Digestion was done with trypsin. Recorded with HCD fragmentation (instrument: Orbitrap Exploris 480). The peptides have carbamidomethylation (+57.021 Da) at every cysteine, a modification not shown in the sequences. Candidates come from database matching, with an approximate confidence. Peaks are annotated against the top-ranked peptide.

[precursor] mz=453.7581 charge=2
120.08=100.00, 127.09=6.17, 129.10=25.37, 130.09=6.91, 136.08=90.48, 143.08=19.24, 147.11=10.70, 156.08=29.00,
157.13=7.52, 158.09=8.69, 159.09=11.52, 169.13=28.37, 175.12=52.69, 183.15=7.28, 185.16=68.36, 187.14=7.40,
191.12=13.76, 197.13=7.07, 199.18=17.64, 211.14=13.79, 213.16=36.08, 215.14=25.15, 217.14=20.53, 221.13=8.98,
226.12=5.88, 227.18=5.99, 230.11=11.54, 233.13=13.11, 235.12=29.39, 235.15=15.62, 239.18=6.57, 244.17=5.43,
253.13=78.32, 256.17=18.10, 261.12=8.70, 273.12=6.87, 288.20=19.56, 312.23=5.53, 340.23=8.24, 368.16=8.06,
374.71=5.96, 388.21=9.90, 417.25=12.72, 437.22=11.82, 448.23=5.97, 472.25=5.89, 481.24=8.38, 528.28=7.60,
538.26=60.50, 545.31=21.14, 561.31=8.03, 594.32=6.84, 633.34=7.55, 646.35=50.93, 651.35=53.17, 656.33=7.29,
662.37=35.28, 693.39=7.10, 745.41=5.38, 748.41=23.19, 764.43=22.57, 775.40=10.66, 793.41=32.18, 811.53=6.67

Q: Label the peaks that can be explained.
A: 120.08: immonium F, 538.26: y_4, 651.35: y_5, 175.12: y_1, 764.43: y_6, 143.08: b_2, 256.17: b_3, 437.22: y_3, 261.12: y_4-NH3²⁺, 158.09: y_1-NH3, 633.34: y_5-H2O, 273.12: y_2-NH3

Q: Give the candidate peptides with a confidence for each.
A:
1. AALLTFDR: 99%

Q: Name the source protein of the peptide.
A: Rho GTPase (RHO2, A0ABP0CPI1, Sporothrix eucalyptigena), residues 184 to 191 (not unique: other genes encoding it, 1).

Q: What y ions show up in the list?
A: y1, y3, y4, y5 and y6.